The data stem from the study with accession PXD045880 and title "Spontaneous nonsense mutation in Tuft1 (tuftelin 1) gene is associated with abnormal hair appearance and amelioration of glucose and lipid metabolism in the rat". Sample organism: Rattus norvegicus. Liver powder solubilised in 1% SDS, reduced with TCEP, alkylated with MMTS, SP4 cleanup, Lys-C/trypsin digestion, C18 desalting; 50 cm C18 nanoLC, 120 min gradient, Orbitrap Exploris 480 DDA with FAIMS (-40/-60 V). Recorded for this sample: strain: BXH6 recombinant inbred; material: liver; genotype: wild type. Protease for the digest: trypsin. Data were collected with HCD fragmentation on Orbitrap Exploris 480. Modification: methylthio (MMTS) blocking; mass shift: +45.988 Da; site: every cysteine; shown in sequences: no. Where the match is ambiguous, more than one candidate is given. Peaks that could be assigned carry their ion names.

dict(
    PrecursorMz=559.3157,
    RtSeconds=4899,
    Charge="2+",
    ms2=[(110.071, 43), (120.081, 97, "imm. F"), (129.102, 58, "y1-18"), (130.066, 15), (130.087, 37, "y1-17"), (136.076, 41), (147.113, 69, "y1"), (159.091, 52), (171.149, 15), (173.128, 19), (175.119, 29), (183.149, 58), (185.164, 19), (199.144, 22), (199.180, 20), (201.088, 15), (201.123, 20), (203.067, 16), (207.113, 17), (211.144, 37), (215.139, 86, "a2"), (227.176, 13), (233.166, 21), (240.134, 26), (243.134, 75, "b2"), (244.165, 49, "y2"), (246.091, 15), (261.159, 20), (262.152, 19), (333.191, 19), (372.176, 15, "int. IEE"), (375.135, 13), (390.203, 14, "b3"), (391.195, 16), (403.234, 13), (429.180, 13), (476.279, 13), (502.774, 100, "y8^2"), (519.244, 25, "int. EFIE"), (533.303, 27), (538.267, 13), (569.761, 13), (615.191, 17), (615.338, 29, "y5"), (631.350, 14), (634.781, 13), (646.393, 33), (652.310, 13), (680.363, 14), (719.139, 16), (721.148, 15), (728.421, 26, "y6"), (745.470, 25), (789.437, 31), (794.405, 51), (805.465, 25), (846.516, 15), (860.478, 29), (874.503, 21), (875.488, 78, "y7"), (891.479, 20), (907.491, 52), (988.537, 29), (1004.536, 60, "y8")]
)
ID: IEFIEELPK (probable)
Formula: C53H84N10O16; Matched intensity: 42%; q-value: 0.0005; Taxon: Rattus norvegicus; Residues the ladder does not order: E5-L7